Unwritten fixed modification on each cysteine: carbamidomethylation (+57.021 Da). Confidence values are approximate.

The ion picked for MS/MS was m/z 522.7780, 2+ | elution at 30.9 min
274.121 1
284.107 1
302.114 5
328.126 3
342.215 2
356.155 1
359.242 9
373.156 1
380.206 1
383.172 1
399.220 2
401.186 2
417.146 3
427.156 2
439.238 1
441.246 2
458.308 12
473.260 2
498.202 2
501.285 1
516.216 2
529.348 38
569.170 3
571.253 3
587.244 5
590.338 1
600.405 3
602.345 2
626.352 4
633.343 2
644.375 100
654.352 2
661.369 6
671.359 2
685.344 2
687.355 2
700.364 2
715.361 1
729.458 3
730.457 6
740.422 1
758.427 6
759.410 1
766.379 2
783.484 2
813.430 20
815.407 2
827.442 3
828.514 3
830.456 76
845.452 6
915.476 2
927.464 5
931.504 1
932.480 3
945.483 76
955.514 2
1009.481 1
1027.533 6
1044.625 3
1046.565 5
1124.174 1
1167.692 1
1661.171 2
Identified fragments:
359.24  y3+
458.31  y4+
529.35  y5+
644.38  y6+
830.46  y7+
945.48  y8+
401.19  b3+
516.22  b4+
587.24  b5+
342.22  y3-NH3+
813.43  y7-NH3+
927.46  y8-H2O+
383.17  b3-H2O+
498.20  b4-H2O+
274.12  int(DW-CO)
302.11  int(DW)
Match: VDWDAVLAR (confident)
PTMs: none | Molecular formula: C47H73N13O14 | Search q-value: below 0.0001 | Residues whose order the peaks leave open: L7-R9

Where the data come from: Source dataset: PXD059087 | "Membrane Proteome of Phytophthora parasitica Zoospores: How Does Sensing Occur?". The analysed material came from Phytophthora nicotianae. Sample conditions: material: zoospore flagella membrane fraction; time: zoospore stage; medium: V8 liquid medium, then 2% water agar for 7 days, zoospores released in water; extract: membrane-enriched (Mem-PER), SDS-PAGE gel band in-gel tryptic digest. The proteins underwent trypsin digestion. Spectrometer: timsTOF Pro.